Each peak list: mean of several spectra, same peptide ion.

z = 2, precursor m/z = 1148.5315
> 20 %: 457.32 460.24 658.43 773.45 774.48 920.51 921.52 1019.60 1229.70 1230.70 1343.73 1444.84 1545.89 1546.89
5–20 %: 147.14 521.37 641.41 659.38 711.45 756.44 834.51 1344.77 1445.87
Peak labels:
ion	m/z
y1+	147.14
y3+	457.32
y5+	658.43
y6+	773.45
y7+	920.51
y8+	1019.60
y10+	1229.70
y11+	1343.73
y12+	1444.84
y13+	1545.89
y5-NH3+	641.41
y6-NH3+	756.44
b5-H2O+	460.24
b8-H2O+	834.51
a6+	521.37
y5+ iso1	659.38
y6+ iso1	774.48
y7+ iso1	921.52
y10+ iso1	1230.70
y11+ iso1	1344.77
y12+ iso1	1445.87
y13+ iso1	1546.89
Proposed sequence: SGFEGAW(ox)TTNPLVFDNSYFK
Chance of being right: 0.99
Alternative assignments: none close
PTMs: oxidation on W7
Elemental formula: C107H146N24O33
Calculated mass: 2295.0484 Da

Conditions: Organism(s): Zea mays. Method used for fragmentation: HCD. Fragment m/z values are accurate only to about 0.5.